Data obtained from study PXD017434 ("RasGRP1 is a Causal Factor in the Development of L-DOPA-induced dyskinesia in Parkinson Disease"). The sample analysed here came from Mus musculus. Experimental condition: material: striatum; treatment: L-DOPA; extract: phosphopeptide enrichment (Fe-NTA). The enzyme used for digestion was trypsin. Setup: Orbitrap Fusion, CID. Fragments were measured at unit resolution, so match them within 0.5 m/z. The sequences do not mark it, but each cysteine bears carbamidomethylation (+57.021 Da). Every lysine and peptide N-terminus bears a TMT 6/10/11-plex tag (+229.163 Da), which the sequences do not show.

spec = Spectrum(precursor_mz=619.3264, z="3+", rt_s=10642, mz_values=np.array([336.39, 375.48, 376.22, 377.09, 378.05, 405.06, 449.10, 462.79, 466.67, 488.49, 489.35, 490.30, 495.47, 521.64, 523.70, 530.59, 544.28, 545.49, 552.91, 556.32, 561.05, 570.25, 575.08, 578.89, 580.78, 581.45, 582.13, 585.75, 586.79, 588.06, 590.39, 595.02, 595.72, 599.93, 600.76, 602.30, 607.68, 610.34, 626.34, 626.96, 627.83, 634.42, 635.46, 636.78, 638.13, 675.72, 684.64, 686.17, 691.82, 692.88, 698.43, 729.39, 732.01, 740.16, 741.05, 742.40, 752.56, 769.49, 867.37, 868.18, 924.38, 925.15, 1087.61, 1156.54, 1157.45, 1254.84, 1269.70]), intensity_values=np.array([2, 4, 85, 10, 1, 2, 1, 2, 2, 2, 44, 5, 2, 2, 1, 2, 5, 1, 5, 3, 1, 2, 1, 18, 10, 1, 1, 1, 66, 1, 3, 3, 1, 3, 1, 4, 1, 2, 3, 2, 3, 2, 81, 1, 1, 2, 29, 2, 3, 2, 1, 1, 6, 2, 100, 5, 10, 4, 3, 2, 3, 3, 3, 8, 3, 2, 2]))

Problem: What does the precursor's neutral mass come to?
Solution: A neutral mass of 1854.957 Da follows from (m/z − 1.00728) × 3.

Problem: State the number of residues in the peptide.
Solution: Peptide length = 11 residues.

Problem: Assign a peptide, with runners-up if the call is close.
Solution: YYPVDGYS(ph)LLK
Conf.: 0.99

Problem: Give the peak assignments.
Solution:
ion	m/z
y1	376.22
y1 isotope	377.09
y2	489.35
y2 isotope	490.30
y6++	495.47
y7++	552.91
b2	556.32
b8-H3PO4++	578.89
precursor-H3PO4+++	586.79
b8++	627.83
b9-H3PO4++	635.46
b9++	684.64
b10-H3PO4++	691.82
b10++	741.05
b4	752.56
y4	769.49
b5	867.37
b5 isotope	868.18
b6	924.38
b7	1087.61
b8-H3PO4	1156.54
b8-H3PO4 isotope	1157.45
b9-H3PO4	1269.70

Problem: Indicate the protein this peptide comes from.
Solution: Isoform 2 of Ankyrin repeat and sterile alpha motif domain-containing protein 1B (Anks1b, Q8BIZ1-2), residues 14 to 24; number of other genes with the same peptide: 7.

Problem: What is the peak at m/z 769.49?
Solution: Identity of m/z 769.49: y4 - the last 4 residues (SLLK), charge 1+.

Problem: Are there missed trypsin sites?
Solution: No.

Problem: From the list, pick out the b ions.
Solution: b2, b4, b5, b6, b7, b8, b9 and b10.